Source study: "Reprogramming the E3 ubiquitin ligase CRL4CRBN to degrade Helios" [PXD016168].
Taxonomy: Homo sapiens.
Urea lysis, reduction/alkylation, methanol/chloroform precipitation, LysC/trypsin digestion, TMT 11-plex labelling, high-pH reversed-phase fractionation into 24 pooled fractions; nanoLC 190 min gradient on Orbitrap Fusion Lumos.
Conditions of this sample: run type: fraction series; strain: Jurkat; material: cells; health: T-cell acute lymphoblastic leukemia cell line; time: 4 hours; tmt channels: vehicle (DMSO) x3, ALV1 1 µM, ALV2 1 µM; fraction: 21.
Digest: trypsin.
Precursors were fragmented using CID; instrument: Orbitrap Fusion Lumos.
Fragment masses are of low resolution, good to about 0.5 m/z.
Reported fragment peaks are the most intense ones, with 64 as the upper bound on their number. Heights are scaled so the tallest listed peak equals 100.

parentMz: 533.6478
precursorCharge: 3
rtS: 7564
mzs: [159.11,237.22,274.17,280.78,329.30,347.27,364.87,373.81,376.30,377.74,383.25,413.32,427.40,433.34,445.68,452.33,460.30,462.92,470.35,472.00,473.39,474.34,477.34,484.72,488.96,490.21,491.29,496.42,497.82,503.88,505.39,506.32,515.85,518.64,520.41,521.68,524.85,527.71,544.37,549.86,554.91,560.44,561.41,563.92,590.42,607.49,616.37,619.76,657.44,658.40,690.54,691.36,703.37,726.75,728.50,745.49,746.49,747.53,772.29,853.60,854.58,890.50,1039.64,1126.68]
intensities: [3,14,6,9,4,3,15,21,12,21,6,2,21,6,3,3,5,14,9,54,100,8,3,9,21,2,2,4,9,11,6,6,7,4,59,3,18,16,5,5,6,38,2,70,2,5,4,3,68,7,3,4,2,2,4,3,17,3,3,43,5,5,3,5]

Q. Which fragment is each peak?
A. 376.30: y1, 473.39: y2, 560.44: y3, 280.78: y3²⁺, 746.49: y4, 373.81: y4²⁺, 472.00: y6²⁺, 544.37: b3, 657.44: b4, 377.74: b5²⁺, 853.60: b6, 427.40: b6²⁺, 1039.64: b7, 520.41: b7²⁺, 728.50: y4-H2O, 462.92: y6-H2O²⁺, 237.22: y2²⁺ or b2²⁺, 563.92: y8²⁺ or b8²⁺, 527.71: precursor-H2O³⁺, 159.11: immonium W, 474.34: y2+i, 561.41: y3+i, 658.40: b4+i, 747.53: y4+i, 854.58: b6+i

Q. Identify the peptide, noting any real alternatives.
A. (+229.16)-DQALPVWSPK(+229.16) (very strong)

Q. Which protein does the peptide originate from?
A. TRAF3-interacting JNK-activating modulator (TRAF3IP3, Q9Y228), residues 438 to 447.

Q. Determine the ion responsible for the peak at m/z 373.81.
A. The m/z 373.81 peak is y4²⁺, meaning the last 4 residues (WSPK), charge 2+.

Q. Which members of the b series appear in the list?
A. b3, b4, b5, b6 and b7.

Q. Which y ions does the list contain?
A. y1, y2, y3, y4 and y6.